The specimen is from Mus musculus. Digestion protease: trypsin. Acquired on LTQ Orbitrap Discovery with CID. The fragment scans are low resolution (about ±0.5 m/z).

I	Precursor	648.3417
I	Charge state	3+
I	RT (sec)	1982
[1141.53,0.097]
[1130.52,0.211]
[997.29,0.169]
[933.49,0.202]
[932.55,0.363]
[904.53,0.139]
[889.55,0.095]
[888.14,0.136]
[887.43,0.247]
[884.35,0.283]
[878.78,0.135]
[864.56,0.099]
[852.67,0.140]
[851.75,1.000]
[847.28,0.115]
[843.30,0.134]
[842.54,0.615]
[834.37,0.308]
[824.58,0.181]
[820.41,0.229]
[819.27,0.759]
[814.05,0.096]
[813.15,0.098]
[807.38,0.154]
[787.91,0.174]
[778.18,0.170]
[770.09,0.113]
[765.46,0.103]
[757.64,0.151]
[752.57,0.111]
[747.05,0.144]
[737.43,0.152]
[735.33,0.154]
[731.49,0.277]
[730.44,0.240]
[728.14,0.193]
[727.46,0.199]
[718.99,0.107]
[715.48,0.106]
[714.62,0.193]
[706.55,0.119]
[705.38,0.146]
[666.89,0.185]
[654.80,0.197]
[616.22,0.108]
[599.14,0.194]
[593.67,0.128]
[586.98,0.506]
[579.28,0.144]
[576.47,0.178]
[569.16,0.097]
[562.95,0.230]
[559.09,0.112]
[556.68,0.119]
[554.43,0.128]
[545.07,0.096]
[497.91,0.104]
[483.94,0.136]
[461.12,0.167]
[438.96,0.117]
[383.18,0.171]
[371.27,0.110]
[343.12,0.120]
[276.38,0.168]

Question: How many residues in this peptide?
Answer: 16 amino acid residues.

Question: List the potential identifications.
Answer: (cam)-LAELKSNPTLNEYHTR (85%); alternatively other (15%)

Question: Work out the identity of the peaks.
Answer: y(14)^2+ (851.75), y(6) (819.27), y(14)-18^2+ (842.54), y(7) (932.55), b(14)^2+ (834.37), y(12)^2+ (730.44), b(10)^2+ (562.95), y(6) 13C (820.41), y(9) (1130.52), y(7) 13C (933.49), y(4) (576.47), y(2) (276.38), y(5) (705.38), a(3) (343.12), b(3) (371.27)

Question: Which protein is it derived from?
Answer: Apolipoprotein A-I (Apoa1, Q00623), residues 201 to 216.

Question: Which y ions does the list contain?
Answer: y2, y4, y5, y6, y7, y9, y12 and y14.